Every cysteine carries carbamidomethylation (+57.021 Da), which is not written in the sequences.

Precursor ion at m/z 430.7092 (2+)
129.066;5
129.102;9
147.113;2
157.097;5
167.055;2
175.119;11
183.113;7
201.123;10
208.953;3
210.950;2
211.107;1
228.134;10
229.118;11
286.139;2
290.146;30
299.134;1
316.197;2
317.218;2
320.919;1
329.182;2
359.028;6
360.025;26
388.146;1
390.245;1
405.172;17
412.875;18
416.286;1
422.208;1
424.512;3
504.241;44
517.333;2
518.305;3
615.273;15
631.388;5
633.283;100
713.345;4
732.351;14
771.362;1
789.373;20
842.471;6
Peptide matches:
* AGVEVDDR	0.99
Modifications: none | Formula: C34H57N11O15 | Calculated mass: 859.4036 Da | Precursor error: +0.3 ppm | Explained intensity: 75% | Bond coverage: 7 of 7 | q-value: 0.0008 | Observed mass: 859.404 Da | Residues the ladder does not order: none
Fragment assignments:
129.066 → b2+
129.102 → internal GV-CO
157.097 → internal GV
175.119 → y1+
201.123 → internal VE-CO
211.107 → internal VE-H2O
228.134 → b3+
229.118 → internal VE
286.139 → internal GVE
290.146 → y2+
388.146 → y3-NH3+
405.172 → y3+
504.241 → y4+
615.273 → y5-H2O+
633.283 → y5+
732.351 → y6+
771.362 → y7-H2O+
789.373 → y7+

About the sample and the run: Digested with trypsin. The instrument used was Orbitrap Fusion Lumos. Note that fragments of known charge are reported as if singly charged.